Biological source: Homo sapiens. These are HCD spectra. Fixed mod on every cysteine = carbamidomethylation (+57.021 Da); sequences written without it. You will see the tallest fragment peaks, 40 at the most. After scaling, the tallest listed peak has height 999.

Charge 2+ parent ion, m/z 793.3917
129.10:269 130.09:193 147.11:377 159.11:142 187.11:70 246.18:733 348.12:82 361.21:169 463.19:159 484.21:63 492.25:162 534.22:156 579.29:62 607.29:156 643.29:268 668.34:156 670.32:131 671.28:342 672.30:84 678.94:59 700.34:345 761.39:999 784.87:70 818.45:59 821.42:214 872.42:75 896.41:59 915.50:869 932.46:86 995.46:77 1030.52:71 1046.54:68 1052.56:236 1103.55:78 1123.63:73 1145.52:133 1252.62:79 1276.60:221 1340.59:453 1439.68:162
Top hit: SVM[+15.9949]EAHPQVVMDVK (99%)
Modifications: oxidation on M3
Monoisotopic mass: 1584.7640 Da
Measured neutral mass: 1584.769 Da
Peak assignments:
- y1, 147.11
- y2, 246.18
- y3, 361.21
- y4, 492.25
- y7, 818.45
- y8, 915.50
- y9, 1052.56
- y11, 1252.62
- y12^2, 700.34
- b2, 187.11
- b4, 463.19
- b5, 534.22
- b6, 671.28
- b8, 896.41
- b9, 995.46
- b12, 1340.59
- b13, 1439.68
- y1-H2O, 129.10
- y1-NH3, 130.09
- y12-CH4SO^2, 668.34
- b6-CH4SO, 607.29
- b12-CH4SO, 1276.60
- a2, 159.11
- a6, 643.29
- prec-CH4SO^2, 761.39
- prec-NH3^2, 784.87
- int(M[+15.9949]EA), 348.12
- int(PQVVMD), 670.32